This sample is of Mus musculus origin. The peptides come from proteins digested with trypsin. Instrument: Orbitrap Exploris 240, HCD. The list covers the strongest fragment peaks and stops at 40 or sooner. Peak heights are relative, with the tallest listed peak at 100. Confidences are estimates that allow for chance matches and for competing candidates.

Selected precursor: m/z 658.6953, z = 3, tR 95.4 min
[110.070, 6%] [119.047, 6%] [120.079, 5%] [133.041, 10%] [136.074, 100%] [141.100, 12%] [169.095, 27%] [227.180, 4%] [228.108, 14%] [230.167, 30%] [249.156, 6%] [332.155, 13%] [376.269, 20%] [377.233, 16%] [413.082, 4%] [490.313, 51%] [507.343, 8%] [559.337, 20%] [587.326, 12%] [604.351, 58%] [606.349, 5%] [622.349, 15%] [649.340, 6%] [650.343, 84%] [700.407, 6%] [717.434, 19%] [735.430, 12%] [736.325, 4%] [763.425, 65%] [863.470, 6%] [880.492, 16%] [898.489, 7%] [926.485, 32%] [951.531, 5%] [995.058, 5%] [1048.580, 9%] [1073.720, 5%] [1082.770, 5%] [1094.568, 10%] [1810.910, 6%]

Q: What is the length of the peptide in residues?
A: 12 residues long.

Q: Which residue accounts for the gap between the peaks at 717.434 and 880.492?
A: gap=163.058; residue=tyrosine (Y); residue mass=163.063

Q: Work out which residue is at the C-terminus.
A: Lysine (K).

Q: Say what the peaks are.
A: 376.269 (y1 +K[TMT6plex]), 604.351 (y3 +NN), 717.434 (y4 +L), 880.492 (y5 +Y), 951.531 (y6 +A), 1048.580 (y7 +P), 377.233 (b1 +[TMT6plex]-F), 490.313 (b2 +I), 650.343 (b3 +C[Carbamidomethyl]), 763.425 (b4 +I), 926.485 (b5 +Y), 1094.568 (b7 +PA), 587.326 (y3-NH3), 700.407 (y4-NH3), 863.470 (y5-NH3), 622.349 (a3), 735.430 (a4), 898.489 (a5), 141.100 (internal-PA-CO), 169.095 (internal-PA), 332.155 (internal-YPA), 120.079 (Imm-F), 133.041 (Imm-C(cam)), 136.074 (Imm-Y), 230.167 (intact tag)

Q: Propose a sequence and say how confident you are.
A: {"[TMT6plex]-FIC[Carbamidomethyl]IYPAYLNNK[TMT6plex]": "near certain"}

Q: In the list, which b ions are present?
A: b1, b2, b3, b4, b5 and b7.